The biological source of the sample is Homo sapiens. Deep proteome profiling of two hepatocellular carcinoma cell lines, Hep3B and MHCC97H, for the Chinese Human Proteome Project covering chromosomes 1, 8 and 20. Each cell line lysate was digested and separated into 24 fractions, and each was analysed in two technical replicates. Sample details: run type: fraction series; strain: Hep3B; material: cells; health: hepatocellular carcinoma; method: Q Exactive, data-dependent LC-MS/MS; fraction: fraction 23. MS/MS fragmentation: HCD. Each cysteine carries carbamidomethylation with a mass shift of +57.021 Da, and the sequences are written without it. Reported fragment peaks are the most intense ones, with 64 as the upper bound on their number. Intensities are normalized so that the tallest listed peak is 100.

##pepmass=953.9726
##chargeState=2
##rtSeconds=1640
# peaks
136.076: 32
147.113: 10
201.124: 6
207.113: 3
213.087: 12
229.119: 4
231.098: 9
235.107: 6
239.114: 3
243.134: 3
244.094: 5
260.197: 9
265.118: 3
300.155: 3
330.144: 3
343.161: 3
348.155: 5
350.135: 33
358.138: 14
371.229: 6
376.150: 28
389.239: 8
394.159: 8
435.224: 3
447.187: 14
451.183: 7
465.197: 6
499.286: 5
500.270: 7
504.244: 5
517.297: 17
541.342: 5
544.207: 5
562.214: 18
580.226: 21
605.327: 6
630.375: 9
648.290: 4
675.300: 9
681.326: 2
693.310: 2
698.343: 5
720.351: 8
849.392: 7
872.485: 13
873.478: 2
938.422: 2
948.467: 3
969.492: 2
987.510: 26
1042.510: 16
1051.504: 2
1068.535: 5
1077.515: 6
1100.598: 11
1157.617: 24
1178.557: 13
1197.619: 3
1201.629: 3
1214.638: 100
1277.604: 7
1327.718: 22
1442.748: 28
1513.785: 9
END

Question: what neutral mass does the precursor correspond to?
The calculation (m/z − 1.00728) × 2 returns 1905.931 Da.

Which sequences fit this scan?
{"ETYADIGGLDNQIQEIK": 0.99}

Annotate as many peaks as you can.
136.08 -> Imm-Y; 147.11 -> y1; 201.12 -> int. DI-CO; 207.11 -> int. YA-CO; 213.09 -> b2-H2O; 229.12 -> int. DI; 231.10 -> b2; 235.11 -> int. YA; 243.13 -> int. EI; 260.20 -> y2; 265.12 -> int. TY; 300.16 -> int. ADI; 343.16 -> int. LDN; 350.14 -> int. YAD; 358.14 -> int. DNQ; 371.23 -> y3-H2O; 376.15 -> b3-H2O; 389.24 -> y3; 394.16 -> b3; 447.19 -> b4-H2O; 451.18 -> int. TYAD; 465.20 -> b4; 499.29 -> y4-H2O; 500.27 -> y4-NH3; 517.30 -> y4; 562.21 -> b5-H2O; 580.23 -> b5; 630.38 -> y5; 675.30 -> b6-H2O; 693.31 -> b6; 872.49 -> y7; 969.49 -> y8-H2O; 987.51 -> y8; 1100.60 -> y9; 1157.62 -> y10; 1197.62 -> y11-NH3; 1214.64 -> y11; 1327.72 -> y12; 1442.75 -> y13; 1513.79 -> y14